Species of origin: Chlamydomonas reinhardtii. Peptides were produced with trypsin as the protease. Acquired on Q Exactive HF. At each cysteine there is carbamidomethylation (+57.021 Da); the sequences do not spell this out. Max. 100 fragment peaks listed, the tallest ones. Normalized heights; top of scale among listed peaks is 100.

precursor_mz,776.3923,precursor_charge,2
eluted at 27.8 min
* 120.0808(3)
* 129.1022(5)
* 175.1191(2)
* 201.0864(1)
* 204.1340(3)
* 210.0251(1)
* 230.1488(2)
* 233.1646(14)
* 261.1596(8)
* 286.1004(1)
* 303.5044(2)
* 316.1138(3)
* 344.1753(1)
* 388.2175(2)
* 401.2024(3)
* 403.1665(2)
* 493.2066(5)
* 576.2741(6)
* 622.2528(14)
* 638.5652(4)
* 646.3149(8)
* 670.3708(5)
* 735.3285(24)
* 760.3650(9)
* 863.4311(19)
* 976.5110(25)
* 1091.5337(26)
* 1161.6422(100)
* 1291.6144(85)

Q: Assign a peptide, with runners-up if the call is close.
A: FIAEDIKIECEGK, 99%

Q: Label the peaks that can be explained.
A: 204.1340 y2; 493.2066 y4; 622.2528 y5; 735.3285 y6; 863.4311 y7; 976.5110 y8; 1091.5337 y9; 1291.6144 y11; 646.3149 y11^2; 261.1596 b2; 576.2741 b5; 129.1022 y1-H2O; 233.1646 a2; 201.0864 AE internal; 316.1138 AED internal; 403.1665 IEC internal; 120.0808 imm. F

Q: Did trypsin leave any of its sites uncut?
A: 1: after K7.